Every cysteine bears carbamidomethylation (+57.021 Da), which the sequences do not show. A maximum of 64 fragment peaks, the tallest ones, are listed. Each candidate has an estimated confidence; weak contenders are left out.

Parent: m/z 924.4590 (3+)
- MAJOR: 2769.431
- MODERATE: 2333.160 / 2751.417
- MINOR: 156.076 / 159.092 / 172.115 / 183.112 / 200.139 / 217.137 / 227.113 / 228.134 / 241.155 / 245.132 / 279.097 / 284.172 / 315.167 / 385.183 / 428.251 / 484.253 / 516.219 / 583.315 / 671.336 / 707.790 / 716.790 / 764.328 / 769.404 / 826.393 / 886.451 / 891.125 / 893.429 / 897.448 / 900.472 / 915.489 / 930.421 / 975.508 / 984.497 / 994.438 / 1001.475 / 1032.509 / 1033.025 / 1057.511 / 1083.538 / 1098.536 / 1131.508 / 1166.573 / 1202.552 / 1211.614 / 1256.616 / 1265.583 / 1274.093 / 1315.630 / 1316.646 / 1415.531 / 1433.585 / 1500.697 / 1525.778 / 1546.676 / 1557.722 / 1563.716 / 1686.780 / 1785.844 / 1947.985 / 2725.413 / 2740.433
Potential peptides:
#1 MLATQLNTLVEGGQLASNCVCQVHK: confident, 99%
Modifications: only the fixed ones | Calculated monoisotopic mass: 2770.3564 Da | Backbone bonds with an ion: 12 of 24 | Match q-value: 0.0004 | From protein: Replication protein A 70 kDa DNA-binding subunit (Rpa1, Q8VEE4) | Position in protein: 57-81 | Taxon: Mus musculus | Measured neutral mass: 2770.355 Da | Termini: one end was not made by the enzyme | Stretches of unproven order: M1-L2, A3-L6, N7-L9, G13-Q14, S17-N18, C19-V20, C21-V23, H24-K25
Identified fragments: 217.137 [a2], 245.132 [b2], 284.172 [y2], 671.336 [y5], 893.429 [y16++], 930.421 [y7], 1057.511 [y19++], 1131.508 [y9], 1202.552 [y10], 1315.630 [y11], 1500.697 [y13], 1557.722 [y14], 1686.780 [y15], 1785.844 [y16]

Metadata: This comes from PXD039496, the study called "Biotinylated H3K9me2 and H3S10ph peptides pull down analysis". The biological source of the sample is Mus musculus. Cleaved with trypsin. Note that the instrument was Orbitrap Fusion Lumos. Peaks come from MaxQuant's processed lists, in which most multiply charged fragments are given as 1+.